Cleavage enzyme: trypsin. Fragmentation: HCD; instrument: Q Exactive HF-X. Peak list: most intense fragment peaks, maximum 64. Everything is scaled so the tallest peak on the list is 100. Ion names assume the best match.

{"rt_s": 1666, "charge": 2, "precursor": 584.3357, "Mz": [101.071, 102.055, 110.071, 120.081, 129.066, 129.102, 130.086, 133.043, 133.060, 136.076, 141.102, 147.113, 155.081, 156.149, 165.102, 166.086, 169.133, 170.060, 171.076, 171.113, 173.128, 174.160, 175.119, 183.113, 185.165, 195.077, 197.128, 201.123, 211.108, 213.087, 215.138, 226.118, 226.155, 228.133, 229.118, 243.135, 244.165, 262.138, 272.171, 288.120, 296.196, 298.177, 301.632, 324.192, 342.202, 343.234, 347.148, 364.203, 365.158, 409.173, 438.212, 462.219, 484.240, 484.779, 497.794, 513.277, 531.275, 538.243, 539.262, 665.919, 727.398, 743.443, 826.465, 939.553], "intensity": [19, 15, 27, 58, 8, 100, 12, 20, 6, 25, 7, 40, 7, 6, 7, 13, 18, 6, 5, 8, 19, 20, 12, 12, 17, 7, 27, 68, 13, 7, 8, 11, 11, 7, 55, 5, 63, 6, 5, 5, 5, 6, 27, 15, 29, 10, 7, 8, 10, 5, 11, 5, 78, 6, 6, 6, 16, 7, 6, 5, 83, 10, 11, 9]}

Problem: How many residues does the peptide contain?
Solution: Number of residues: 11.

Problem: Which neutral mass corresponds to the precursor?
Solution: Take the m/z, subtract 1.00728, multiply what remains by 2, and you get 1166.657 Da.

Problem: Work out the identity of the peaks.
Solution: {"147.113": "y1 +K", "244.165": "y2 +P", "531.275": "y5 +TAD", "727.398": "y7 +PV", "364.203": "y7^2", "826.465": "y8 +V", "939.553": "y9 +I", "229.118": "b2 +EV", "342.202": "b3 +I", "129.102": "y1-18", "130.086": "y1-17", "226.155": "y2-18", "211.108": "b2-18", "324.192": "b3-18", "102.055": "a1", "201.123": "a2", "288.120": "TAD internal", "296.196": "VPV internal", "298.177": "PVT internal", "484.240": "PVTAD internal"}

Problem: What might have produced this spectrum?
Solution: EVIVPVTADPK (very high)

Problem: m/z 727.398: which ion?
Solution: The ion observed at m/z 727.398 is y7. It represents the last 7 residues (PVTADPK), charge 1+.

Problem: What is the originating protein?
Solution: Coagulation factor IX (f9.S, A4VCE8), residues 212 to 222 (other genes whose proteins hold it: 1).